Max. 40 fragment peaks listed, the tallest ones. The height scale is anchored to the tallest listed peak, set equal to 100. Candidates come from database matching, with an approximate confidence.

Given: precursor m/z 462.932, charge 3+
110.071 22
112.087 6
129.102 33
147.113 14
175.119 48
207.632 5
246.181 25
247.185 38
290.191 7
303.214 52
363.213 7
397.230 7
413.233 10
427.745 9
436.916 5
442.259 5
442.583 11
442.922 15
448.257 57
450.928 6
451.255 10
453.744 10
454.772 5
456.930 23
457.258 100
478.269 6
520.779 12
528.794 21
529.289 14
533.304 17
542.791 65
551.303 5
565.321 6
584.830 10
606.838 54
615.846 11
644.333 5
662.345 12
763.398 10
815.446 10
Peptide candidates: {"TRRPLTETEKR": "99%"}
Modified residues: none
Molecular formula: C57H103N21O19
Monoisotopic mass: 1385.7739 Da
Protein: peptide-methionine (R)-S-oxide reductase (Amuc_1329, B2UKN0)
Position in protein: 21-31
Peak labels:
- y1 +R, 175.119
- y2 +K, 303.214
- y4 +TE, 533.304
- y5 +E, 662.345
- y6 +T, 763.398
- y9++ +RPL, 565.321
- b3++ +TRR, 207.632
- b7++, 427.745
- b8++ +T, 478.269
- b9++ +E, 542.791
- b10++ +K, 606.838
- y5-H2O, 644.333
- b3-NH3, 397.230
- precursor-H2O+++, 456.930
- precursor-NH3+++, 457.258
- immonium R-NH3, 112.087

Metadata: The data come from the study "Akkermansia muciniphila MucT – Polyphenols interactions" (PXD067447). This sample is of Akkermansia muciniphila ATCC BAA-835 origin. The study examines how the gut bacterium Akkermansia muciniphila MucT adapts at the proteome level to dietary proanthocyanidins, with attention to iron acquisition and xenosiderophore uptake. Cultures were grown in basal medium with cranberry PACs, grape skin PACs, urolithin A or a vehicle control, in triplicate, and harvested after 12 and 21 hours. Sample details: strain: MucT (ATCC BAA-835); material: cells; medium: basal medium; treatment: vehicle control; time: 21 h. Digested with trypsin. Measured on Orbitrap Exploris 480 (HCD).